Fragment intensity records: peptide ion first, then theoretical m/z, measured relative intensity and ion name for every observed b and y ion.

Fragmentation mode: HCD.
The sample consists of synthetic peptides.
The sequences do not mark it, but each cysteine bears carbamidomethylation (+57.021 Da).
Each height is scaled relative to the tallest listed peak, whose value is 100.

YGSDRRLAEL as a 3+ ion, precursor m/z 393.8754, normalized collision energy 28
> 508.778,100 (y9^2+)
> 379.238,9 (y6^2+)
> 524.762,9 (b9^2+)
> 480.267,7 (y8^2+)
> 132.102,4 (y1)
> 460.241,2 (b8^2+)

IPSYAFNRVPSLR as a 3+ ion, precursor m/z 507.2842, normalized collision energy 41
> 655.354,100 (y11^2+)
> 175.119,50 (y1)
> 611.838,35 (y10^2+)
> 703.881,31 (y12^2+)
> 472.288,27 (y4)
> 530.307,20 (y9^2+)
> 571.356,13 (y5)
> 494.788,10 (y8^2+)
> 288.203,4 (y2)
> 211.144,3 (b2)
> 421.254,3 (y7^2+)
> 375.235,2 (y3)
> 298.176,1 (b3)
> 364.232,1 (y6^2+)

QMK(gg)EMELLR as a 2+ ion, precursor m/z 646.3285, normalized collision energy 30
> 790.413,100 (y6)
> 661.370,68 (y5)
> 1032.551,53 (y7)
> 175.119,43 (y1)
> 530.330,35 (y4)
> 516.779,33 (y7^2+)
> 401.287,32 (y3)
> 288.203,22 (y2)
> 502.244,9 (b3)
> 582.299,8 (y8^2+)

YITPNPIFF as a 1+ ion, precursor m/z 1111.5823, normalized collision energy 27
> 523.292,100 (y4)
> 734.387,56 (y6)
> 946.503,50 (b8)
> 799.435,45 (b7)
> 313.155,37 (y2)
> 589.298,18 (b5)
> 686.351,17 (b6)
> 835.435,17 (y7)
> 166.086,9 (y1)
> 277.155,7 (b2)
> 378.202,7 (b3)
> 637.334,7 (y5)

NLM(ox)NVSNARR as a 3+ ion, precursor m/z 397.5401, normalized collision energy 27
> 482.243,100 (y8^2+)
> 408.725,65 (y7^2+)
> 538.785,14 (y9^2+)
> 302.170,11 (y5^2+)
> 351.704,8 (y6^2+)
> 228.134,7 (b2)
> 175.119,6 (y1)
> 375.170,2 (b3)
> 603.332,2 (y5)

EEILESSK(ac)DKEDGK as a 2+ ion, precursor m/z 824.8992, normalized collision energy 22
> 204.134,100 (y2)
> 1035.495,92 (y9)
> 1445.664,85 (b12)
> 695.857,76 (y12^2+)
> 639.315,69 (y11^2+)
> 1164.538,67 (y10)
> 372.177,49 (b3)
> 576.299,36 (y5)
> 948.463,36 (y8)
> 319.161,33 (y3)
> 259.092,31 (b2)
> 1277.622,31 (y11)
> 1330.637,14 (b11)
> 448.204,13 (y4)
> 614.303,13 (b5)
> 691.326,13 (y6)
> 760.378,12 (y13^2+)
> 485.261,10 (b4)

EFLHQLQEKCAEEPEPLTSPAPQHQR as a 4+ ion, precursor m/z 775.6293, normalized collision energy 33
> 833.438,100 (y7)
> 665.348,80 (y5)
> 1021.517,42 (y9)
> 920.470,36 (y8)
> 333.178,33 (y5^2+)
> 934.928,27 (b15^2+)
> 821.880,21 (b13^2+)
> 417.222,19 (y7^2+)
> 736.385,19 (y6)
> 655.320,15 (b5)
> 768.404,15 (b6)
> 440.236,14 (y3)
> 1025.505,14 (b8)
> 616.331,13 (y11^2+)
> 527.261,11 (b4)
> 1231.654,11 (y11)
> 896.462,10 (b7)
> 175.119,9 (y1)
> 277.118,9 (b2)
> 460.738,9 (y8^2+)
> 568.295,9 (y4)
> 303.178,8 (y2)
> 757.359,6 (b12^2+)
> 368.696,5 (y6^2+)
> 870.406,5 (b14^2+)
> 657.319,4 (b10^2+)
> 1134.601,4 (y10)
> 1153.600,4 (b9)
> 1513.710,3 (b12)
> 1642.753,3 (b13)
> 220.622,2 (y3^2+)
> 511.262,2 (y9^2+)
> 692.838,2 (b11^2+)
> 729.378,2 (y13^2+)
> 887.427,2 (b23^3+)
> 983.454,2 (b16^2+)
> 1457.750,2 (y13)
> 577.304,1 (b9^2+)
> 680.852,1 (y12^2+)
> 1090.520,1 (b18^2+)
> 1384.668,1 (b11)

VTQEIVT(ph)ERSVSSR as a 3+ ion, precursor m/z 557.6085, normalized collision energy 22
> 671.822,100 (y11^2+)
> 735.851,95 (y12^2+)
> 786.375,76 (y13^2+)
> 201.123,70 (b2)
> 607.300,63 (y10^2+)
> 550.758,57 (y9^2+)
> 501.224,36 (y8^2+)
> 410.717,16 (y7^2+)
> 535.283,14 (y5)
> 346.196,10 (y6^2+)
> 571.309,10 (b5)
> 820.427,9 (y7)